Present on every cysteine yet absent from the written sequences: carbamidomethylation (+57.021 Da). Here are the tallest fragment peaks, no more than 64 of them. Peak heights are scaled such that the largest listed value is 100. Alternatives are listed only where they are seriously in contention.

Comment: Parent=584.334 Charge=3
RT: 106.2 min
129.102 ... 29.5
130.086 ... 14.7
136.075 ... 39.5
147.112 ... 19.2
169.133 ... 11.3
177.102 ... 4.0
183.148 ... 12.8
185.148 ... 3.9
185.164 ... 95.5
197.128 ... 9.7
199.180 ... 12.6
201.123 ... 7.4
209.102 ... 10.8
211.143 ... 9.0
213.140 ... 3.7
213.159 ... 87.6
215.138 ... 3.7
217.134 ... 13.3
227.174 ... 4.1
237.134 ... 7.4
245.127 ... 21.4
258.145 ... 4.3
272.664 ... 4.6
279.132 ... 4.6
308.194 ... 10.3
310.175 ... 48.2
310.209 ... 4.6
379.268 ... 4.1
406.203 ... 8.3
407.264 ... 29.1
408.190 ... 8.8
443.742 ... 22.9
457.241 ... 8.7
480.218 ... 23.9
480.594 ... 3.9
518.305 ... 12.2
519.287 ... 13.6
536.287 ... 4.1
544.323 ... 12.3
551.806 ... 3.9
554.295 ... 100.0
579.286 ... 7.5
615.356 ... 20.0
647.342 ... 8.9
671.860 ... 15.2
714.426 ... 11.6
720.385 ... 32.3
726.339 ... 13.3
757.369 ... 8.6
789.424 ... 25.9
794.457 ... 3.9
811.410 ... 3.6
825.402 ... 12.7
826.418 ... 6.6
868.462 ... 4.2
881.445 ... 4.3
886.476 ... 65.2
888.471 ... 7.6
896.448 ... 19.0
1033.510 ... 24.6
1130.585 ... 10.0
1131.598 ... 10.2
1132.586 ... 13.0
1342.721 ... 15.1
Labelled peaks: y1-H2O 129.102; y1-NH3 130.086; imm Y 136.075; y1 147.112; int VP-CO 169.133; int PI-CO 183.148; a2 185.164; int VP 197.128; int HA 209.102; int PI 211.143; b2 213.159; int PF-CO 217.134; int VH 237.134; int PF 245.127; int PPI 308.194; y2 310.175; int LVP 310.209; int LVPP 407.264; int PFY 408.190; y3 457.241; y13+++ 480.594; int PIVHA 518.305; y4-H2O 536.287; int PPIVH 544.323; y4 554.295; int PPIVHA 615.356; y12++ 671.860; y13++ 720.385; y6 726.339; y7 825.402; y8 896.448; y9 1033.510; y10 1132.586; y12 1342.721
Candidate peptides:
1) VLVPPIVHAVGDPFYK (99%)
Calculated mass: 1749.9818 Da; From protein: CAND1 (MEDL_44298, A0A8S3TDR3); Taxon: Mytilus edulis; Neutral mass: 1749.980 Da

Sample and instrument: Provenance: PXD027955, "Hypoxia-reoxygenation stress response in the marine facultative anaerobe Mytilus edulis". The analysed material came from Mytilus edulis. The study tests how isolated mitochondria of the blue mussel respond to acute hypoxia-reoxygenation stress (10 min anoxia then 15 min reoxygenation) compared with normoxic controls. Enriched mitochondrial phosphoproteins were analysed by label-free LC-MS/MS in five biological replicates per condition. Peptides were generated by digestion with trypsin. Instrument = Q Exactive.